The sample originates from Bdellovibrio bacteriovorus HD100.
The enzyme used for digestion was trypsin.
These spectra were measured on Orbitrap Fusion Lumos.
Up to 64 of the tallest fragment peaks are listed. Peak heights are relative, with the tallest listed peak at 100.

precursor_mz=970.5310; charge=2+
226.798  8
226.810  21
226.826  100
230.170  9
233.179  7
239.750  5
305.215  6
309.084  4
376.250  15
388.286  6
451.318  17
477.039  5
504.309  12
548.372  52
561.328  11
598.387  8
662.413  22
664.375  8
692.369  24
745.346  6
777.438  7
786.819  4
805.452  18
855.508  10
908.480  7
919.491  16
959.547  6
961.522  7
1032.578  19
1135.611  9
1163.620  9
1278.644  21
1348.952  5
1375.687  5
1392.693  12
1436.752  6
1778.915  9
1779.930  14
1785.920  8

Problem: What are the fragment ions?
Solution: 305.215 is cleaved tag; 376.250 is b1; 451.318 is y1; 504.309 is b2; 548.372 is y2; 561.328 is b3; 662.413 is y3; 664.375 is a4; 692.369 is b4; 777.438 is y4; 805.452 is b5; 908.480 is y5; 919.491 is b6; 961.522 is prec-H2O++; 1032.578 is b7; 1135.611 is y7; 1163.620 is b8; 1278.644 is b9; 1392.693 is b10; 1436.752 is y10

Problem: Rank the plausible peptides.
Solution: (tmtpro)-AQGMINLMDNPK(tmtpro)
Conf.: 0.99

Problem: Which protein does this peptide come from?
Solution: Peptidase C39-like domain-containing protein (Bd1053, Q6MP16), residues 293 to 304.

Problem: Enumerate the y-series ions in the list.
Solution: y1, y2, y3, y4, y5, y7 and y10.

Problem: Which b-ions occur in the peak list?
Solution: b1, b2, b3, b4, b5, b6, b7, b8, b9 and b10.